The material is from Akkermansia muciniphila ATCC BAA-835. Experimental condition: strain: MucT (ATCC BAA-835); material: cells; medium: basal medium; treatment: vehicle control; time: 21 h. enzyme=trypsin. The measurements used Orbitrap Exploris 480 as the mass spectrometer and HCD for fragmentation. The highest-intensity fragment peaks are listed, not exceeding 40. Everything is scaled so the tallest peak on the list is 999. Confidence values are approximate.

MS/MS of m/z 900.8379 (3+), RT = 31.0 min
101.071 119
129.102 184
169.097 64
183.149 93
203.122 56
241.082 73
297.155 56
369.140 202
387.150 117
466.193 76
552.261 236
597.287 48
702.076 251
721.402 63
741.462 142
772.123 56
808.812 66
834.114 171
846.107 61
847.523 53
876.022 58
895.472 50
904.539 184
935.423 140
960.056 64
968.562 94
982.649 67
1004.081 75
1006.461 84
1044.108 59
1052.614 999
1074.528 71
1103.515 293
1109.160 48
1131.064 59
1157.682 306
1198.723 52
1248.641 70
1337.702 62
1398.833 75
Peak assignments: 741.462 y6, 982.649 y8, 1198.723 y10, 1398.833 y12, 847.523 y15^2+, 876.022 y16^2+, 904.539 y17^2+, 968.562 y18^2+, 1004.081 y19^2+, 1052.614 y20^2+, 1109.160 y21^2+, 1157.682 y22^2+, 772.123 y22^3+, 387.150 b3, 597.287 b5, 960.056 y18-NH3^2+, 1044.108 y20-NH3^2+, 241.082 b2-H2O, 369.140 b3-H2O, 466.193 b4-H2O, 169.097 internal PA, 297.155 internal PAQ, 101.071 imm(Q)
Hits:
  EEQPLPAQGGPVVSITDLKPVKLER - 99%
Mods: none
Calculated mass: 2699.4858 Da
Protein match: Aspartyl protease (Amuc_0473, B2UNU1)
Protein positions: 25-49
Measured neutral mass: 2699.492 Da
Specificity: one end was not made by the enzyme
Order not shown by the fragments: E1-Q3, P11-V13, S14-I15, T16-D17, L18-K19, P20-R25